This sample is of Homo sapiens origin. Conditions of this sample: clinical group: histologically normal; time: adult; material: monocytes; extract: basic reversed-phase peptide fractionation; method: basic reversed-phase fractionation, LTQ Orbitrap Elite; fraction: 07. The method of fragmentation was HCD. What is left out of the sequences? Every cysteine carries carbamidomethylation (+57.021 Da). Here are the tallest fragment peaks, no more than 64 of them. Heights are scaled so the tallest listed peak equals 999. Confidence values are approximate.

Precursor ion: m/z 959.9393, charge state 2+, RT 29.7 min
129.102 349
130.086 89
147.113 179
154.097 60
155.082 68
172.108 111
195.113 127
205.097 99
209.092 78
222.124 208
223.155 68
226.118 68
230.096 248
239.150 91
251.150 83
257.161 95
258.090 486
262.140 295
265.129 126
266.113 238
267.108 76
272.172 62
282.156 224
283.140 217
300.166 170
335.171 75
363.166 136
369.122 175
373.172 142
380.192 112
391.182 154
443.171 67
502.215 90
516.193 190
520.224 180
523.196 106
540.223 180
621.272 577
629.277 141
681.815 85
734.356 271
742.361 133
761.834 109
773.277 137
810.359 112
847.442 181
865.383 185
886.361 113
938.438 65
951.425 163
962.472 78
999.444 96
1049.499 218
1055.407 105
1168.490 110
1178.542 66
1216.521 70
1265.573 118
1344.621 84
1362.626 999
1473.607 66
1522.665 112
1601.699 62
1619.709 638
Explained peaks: 147.113 (y1), 262.140 (y2), 391.182 (y3), 520.224 (y4), 621.272 (y5), 734.356 (y6), 847.442 (y7), 962.472 (y8), 1049.499 (y9), 1178.542 (y10), 1265.573 (y11), 1362.626 (y12), 681.815 (y12(2+)), 1522.665 (y13), 761.834 (y13(2+)), 1619.709 (y14), 810.359 (y14(2+)), 172.108 (b1), 300.166 (b2), 129.102 (y1-H2O), 130.086 (y1-NH3), 373.172 (y3-H2O), 502.215 (y4-H2O), 1344.621 (y12-H2O), 1601.699 (y14-H2O), 865.383 (y15-H2O(2+)), 282.156 (b2-H2O), 283.140 (b2-NH3), 380.192 (b3-NH3), 540.223 (b4-NH3), 1055.407 (b9-NH3), 1168.490 (b10-NH3), 272.172 (a2), 951.425 (precursor-NH3(2+)), 226.118 (int(QP)), 230.096 (int(PC-CO)), 258.090 (int(PC)), 516.193 (int(PSESD)), 629.277 (int(PSESDI))
Likeliest peptide: [+43.0058]-KQPCPSESDIITEEDK
P(correct): 99%
Other possibilities: n/a
Share of listed intensity explained: 75% | Protein: PC4 and SFRS1-interacting protein (PSIP1, O75475) | Order not shown by the fragments: none